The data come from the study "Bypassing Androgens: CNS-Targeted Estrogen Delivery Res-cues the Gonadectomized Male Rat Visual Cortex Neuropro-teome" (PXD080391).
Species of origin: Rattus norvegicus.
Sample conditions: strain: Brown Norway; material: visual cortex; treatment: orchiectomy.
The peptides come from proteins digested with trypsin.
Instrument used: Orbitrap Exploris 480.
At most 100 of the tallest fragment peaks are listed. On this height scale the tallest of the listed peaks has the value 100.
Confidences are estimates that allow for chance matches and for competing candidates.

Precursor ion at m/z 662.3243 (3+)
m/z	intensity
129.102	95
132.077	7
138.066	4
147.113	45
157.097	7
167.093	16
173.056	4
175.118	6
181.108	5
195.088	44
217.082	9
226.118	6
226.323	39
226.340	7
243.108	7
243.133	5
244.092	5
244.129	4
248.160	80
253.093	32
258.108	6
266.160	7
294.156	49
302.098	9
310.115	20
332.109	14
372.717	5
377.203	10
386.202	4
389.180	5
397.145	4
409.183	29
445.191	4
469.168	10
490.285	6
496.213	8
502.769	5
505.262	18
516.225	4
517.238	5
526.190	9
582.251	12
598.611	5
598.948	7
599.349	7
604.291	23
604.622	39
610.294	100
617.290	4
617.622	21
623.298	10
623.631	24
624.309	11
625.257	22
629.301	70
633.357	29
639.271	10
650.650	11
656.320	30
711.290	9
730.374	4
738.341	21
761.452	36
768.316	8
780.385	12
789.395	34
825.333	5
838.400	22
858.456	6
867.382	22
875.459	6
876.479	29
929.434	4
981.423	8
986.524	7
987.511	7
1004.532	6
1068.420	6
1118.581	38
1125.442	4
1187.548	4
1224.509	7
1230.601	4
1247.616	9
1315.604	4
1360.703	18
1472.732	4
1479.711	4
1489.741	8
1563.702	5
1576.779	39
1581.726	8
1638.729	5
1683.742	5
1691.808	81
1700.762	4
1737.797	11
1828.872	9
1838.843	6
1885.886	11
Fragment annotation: 147.11 (y1 +K), 248.16 (y2 +T), 377.20 (y3 +E), 505.26 (y4 +Q), 633.36 (y5 +K), 761.45 (y6 +K), 876.48 (y7 +D), 1004.53 (y8 +Q), 502.77 (y8^2), 1118.58 (y9 +N), 1247.62 (y10 +E), 624.31 (y10^2), 1360.70 (y11 +L), 1489.74 (y12 +E), 1576.78 (y13 +S), 1691.81 (y14 +D), 1828.87 (y15 +H), 610.29 (y15^3), 1885.89 (y16 +G), 629.30 (y16^3), 157.10 (b2 +VG), 294.16 (b3 +H), 409.18 (b4 +D), 496.21 (b5 +S), 625.26 (b6 +E), 738.34 (b7 +L), 867.38 (b8 +E), 981.42 (b9 +N), 1224.51 (b11 +QD), 1737.80 (b15), 1838.84 (b16 +T), 244.13 (y4-H2O^2), 372.72 (y6-NH3^2), 986.52 (y8-H2O), 987.51 (y8-NH3), 1230.60 (y10-NH3), 1472.73 (y12-NH3), 780.39 (y13-NH3^2), 129.10 (a2), 266.16 (a3), 656.32 (parent-H2O^3), 167.09 (internal GH-CO), 195.09 (internal GH), 217.08 (internal SE), 243.11 (internal NQ), 243.13 (internal EL), 244.09 (internal EN), 253.09 (internal HD), 258.11 (internal QE), 310.12 (internal GHD), 332.11 (internal DSE), 386.20 (internal KQE), 397.15 (internal GHDS), 445.19 (internal DSEL), 469.17 (internal HDSE)
Best match: VGHDSELENQDKKQETK, 99%
Calculated mass: 1983.9498 Da | Precursor mass error: +0.7 ppm | Intensity explained: 73% | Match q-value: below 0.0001 | Precursor neutral mass: 1983.951 Da | Order not fixed by the main ion series: none